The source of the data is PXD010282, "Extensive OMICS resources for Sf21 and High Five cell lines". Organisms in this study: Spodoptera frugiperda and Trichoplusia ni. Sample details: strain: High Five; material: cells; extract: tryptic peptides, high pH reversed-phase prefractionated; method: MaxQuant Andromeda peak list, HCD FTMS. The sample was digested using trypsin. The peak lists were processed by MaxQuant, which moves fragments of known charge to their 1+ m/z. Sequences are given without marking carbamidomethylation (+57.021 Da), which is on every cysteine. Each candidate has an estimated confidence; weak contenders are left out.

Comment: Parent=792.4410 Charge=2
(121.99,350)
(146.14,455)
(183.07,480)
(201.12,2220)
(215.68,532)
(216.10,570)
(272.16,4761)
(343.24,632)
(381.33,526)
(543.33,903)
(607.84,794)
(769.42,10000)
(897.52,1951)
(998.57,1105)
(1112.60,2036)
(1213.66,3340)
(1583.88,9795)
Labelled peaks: 543.33: y5; 769.42: y7 +PE; 897.52: y8 +K; 998.57: y9 +T; 1112.60: y10 +N; 1213.66: y11 +T; 201.12: b2 +SL; 272.16: b3 +A; 1583.88: prec; 216.10: internal TN
Shortlist: {"SLAVTNTKPEPIASR": "very high"}
PTMs: none | Formula: C68H118N20O23 | Monoisotopic mass: 1582.8679 Da | Explained intensity: 91% | Cleavages seen: 8 of 14 | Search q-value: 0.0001 | Protein: Uncharacterized protein LOC113498898 isoform X1 (LOC113498898, A0A7E5W2X2) | Location: 181-195 | Taxon: Trichoplusia ni | Observed mass: 1582.867 Da | Residues the ladder does not order: S1-L2, P9-E10, P11-R15